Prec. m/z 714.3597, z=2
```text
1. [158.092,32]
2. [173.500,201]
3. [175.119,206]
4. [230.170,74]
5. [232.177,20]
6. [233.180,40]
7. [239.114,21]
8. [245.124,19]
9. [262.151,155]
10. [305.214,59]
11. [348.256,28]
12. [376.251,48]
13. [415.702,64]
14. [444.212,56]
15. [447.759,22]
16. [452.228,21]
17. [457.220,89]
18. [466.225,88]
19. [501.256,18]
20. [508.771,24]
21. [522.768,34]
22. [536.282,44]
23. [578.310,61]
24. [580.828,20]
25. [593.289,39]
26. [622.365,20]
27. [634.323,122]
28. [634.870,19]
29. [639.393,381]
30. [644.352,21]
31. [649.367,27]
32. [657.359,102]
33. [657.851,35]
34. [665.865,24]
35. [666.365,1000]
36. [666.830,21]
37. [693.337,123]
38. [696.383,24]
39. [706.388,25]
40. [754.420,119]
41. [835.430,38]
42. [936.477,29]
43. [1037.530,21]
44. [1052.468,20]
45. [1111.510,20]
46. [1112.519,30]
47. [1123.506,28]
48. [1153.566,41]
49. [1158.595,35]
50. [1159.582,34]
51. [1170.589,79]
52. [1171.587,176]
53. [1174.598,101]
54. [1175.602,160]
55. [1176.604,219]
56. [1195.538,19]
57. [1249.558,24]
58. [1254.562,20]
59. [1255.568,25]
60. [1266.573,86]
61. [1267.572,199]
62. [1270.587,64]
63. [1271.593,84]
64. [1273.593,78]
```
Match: [TMTpro]-AC[Carbamidomethyl]IGETTESR (prob. 90%)
Modified residues: a TMTpro tag on the N-terminus and carbamidomethylation on C2
Chemical formula: C51[13C]7H99N15[15N]2O22S
Theoretical neutral mass: 1426.7047 Da
Mass error: +0.1 ppm
Bond coverage: 9 of 9
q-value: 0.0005
Species: Rattus norvegicus
Ion assignments: y1-NH3 158.092; y1 175.119; y2-NH3 245.124; y2 262.151; tag ion 305.214; a1 348.256; b1 376.251; b2 536.282; y5 593.289; b3 649.367; b4 706.388; b5 835.430; b6 936.477; b7 1037.530; y9 1052.468

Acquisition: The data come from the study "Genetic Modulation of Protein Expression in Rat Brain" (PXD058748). The sample was taken from Rattus norvegicus. Sample conditions: material: whole brain. Digestion: trypsin. The instrument in this experiment was Orbitrap Fusion; ions were fragmented by HCD.